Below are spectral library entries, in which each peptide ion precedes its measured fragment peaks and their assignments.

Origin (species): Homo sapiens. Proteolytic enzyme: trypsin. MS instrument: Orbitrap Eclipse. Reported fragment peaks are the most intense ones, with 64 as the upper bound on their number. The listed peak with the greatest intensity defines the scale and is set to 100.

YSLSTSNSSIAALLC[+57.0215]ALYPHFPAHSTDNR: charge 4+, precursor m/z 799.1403
(181.542, 57)
(223.108, 12) a2
(235.119, 11) internal PH
(251.103, 15) b2
(289.162, 29) y2
(341.219, 6)
(345.159, 15) internal LC[+57.0215]A
(346.176, 22) b3-H2O
(433.208, 5) b4-H2O
(451.219, 8) b4
(556.267, 19)
(591.276, 15) y10++
(591.783, 17) y10++ iso1
(595.943, 10) y15+++
(633.637, 8) y16+++
(633.971, 13) y16+++ iso1
(639.802, 61) y11++
(648.328, 14)
(671.332, 6) y17+++
(704.870, 9)
(718.690, 6) y19+++
(721.334, 53) y12++
(736.616, 6) y27++++
(736.867, 8) y27++++ iso1
(737.118, 10) y27++++ iso2
(777.876, 31) y13++
(790.385, 14)
(790.636, 11)
(792.432, 6)
(794.636, 5) precursor-H2O++++
(794.888, 14) precursor-NH3++++
(795.138, 15) precursor-NH3++++ iso1
(813.395, 38) y14++
(841.967, 6)
(852.420, 5) y23+++
(876.373, 7)
(881.431, 7) y24+++
(881.765, 14) y24+++ iso1
(884.900, 6) y15-NH3++
(893.410, 100) y15++
(897.418, 46) y8
(906.989, 9)
(909.395, 9) b9-H2O
(915.114, 7) y25+++
(932.458, 6)
(944.124, 12) y26+++
(949.952, 60) y16++
(981.818, 8) y27+++
(1006.494, 32) y17++
(1040.489, 6) b10
(1042.012, 31) y18++
(1044.486, 14) y9
(1077.531, 39) y19++
(1111.526, 7) b11
(1134.072, 10) y20++
(1164.552, 10) b12-H2O
(1177.588, 8) y21++
(1182.562, 21) b12
(1221.104, 6) y22++
(1277.638, 5) b13-H2O
(1278.600, 34) y11
(1295.647, 7) b13
(1322.145, 5)
(1442.663, 6)
Confidence in the match: secure